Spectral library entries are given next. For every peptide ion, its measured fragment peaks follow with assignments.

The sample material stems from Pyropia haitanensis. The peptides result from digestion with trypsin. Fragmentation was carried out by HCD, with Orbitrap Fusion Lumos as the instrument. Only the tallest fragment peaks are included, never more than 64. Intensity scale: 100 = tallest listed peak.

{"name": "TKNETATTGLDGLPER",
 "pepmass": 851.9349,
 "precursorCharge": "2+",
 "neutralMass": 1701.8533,
 "peaks": [[178.213,100],[1473.748,70],[1129.589,56,"y11"],[1230.627,56,"y12"],[1058.545,52,"y10"],[571.327,45,"y5"],[1059.563,36],[401.215,32,"y3"],[1475.685,31],[178.252,27],[1360.702,25],[857.446,23],[204.085,23],[1130.570,22],[958.486,22,"y9 M+1"],[230.150,21,"b2"],[957.491,21,"y9"],[835.423,20],[384.195,19,"y3-NH3"],[175.116,19,"y1"],[231.249,19],[1103.502,18],[230.225,16],[331.892,14],[208.608,13]]}
Chance of being right: 99%

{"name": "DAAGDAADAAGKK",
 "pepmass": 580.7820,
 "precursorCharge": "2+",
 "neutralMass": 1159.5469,
 "peaks": [[381.215,100],[234.145,71],[201.087,35],[348.157,22],[147.113,17,"y1"],[563.283,16],[120.081,16],[216.135,15],[435.189,15],[510.258,13],[129.102,13,"y1-H2O"],[903.454,12,"y10"],[235.108,11],[187.071,11,"b2"],[173.092,9],[363.204,9],[159.077,7,"a2"],[492.247,6],[731.406,6,"y8"],[417.178,5],[660.368,5,"y7"],[974.491,5,"y11"],[392.147,5],[390.168,4],[130.086,4,"y1-NH3"],[487.751,4,"y11++"],[207.114,4],[589.331,3,"y6"],[846.430,3,"y9"],[407.195,3],[258.109,3,"b3"],[474.304,3,"y5"],[545.275,3],[303.135,3],[546.260,2],[502.258,2],[244.093,2],[452.232,2,"y10++"],[345.193,2],[315.132,2,"b4"],[330.147,2],[199.108,2],[346.148,2],[332.229,2,"y3"],[198.124,2],[520.242,2],[253.119,2],[288.126,1],[243.099,1],[403.269,1,"y4"],[572.250,1],[155.082,1],[453.201,1]]}
Chance of being right: 99%